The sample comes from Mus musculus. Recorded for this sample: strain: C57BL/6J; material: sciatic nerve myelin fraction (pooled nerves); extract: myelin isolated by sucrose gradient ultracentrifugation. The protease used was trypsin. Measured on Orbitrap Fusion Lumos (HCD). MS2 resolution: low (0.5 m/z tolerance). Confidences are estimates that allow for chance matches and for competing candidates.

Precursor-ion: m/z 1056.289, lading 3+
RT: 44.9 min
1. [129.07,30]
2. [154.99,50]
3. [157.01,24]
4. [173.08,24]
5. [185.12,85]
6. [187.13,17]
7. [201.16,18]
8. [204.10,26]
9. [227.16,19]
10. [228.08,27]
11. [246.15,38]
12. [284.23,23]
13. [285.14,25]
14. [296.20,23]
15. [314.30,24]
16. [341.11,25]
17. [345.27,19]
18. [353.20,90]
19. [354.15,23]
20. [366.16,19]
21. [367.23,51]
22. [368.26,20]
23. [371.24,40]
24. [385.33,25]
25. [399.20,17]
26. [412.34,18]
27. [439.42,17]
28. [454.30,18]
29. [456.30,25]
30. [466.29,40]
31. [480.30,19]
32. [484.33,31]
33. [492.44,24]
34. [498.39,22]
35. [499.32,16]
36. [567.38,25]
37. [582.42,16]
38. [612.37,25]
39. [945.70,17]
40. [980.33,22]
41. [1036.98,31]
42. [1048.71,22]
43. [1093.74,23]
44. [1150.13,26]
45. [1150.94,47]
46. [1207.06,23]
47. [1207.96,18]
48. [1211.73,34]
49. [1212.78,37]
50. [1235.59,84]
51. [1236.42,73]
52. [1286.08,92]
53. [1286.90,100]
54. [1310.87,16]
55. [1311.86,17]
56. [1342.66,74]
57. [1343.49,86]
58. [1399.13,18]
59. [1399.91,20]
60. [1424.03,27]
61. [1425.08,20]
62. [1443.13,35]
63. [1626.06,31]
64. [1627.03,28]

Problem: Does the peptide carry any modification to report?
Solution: No modification to report.

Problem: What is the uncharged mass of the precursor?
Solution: Neutral mass: 3165.845 Da; formula: (m/z − 1.00728) × 3.

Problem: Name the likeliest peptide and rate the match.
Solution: LAVSILTGINLLAYVSDLVYSTRLVFVKV
Probability correct: 0.99

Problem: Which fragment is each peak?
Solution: 1286.08 [y23^2+] | 353.20 [b4-H2O] | 185.12 [b2] | 1235.59 [y22^2+] | 1342.66 [y24^2+] | 466.29 [b5-H2O] | 371.24 [b4] | 246.15 [y2] | 1211.73 [y10] | 484.33 [b5] | 1626.06 [y14] | 1036.98 [y18^2+] | 1627.03 [y14 isotope] | 1424.03 [y12] | 1150.13 [y20^2+] | 456.30 [a5] | 492.44 [y4] | 173.08 [y3^2+] | 1207.06 [y21^2+] | 284.23 [b3] | 296.20 [y5^2+] | 354.15 [b4-H2O isotope] | 1048.71 [y9] | 980.33 [y17^2+] | 1425.08 [y12 isotope] | 345.27 [y3] | 1399.13 [y25^2+] | 1311.86 [y11 isotope] | 1310.87 [y11]

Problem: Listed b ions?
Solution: b2, b3, b4 and b5.

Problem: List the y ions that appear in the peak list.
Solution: y2, y3, y4, y5, y9, y10, y11, y12, y14, y17, y18, y20, y21, y22, y23, y24 and y25.

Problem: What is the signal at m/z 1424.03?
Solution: Identity of m/z 1424.03: y12 - the last 12 residues (LVYSTRLVFVKV), charge 1+.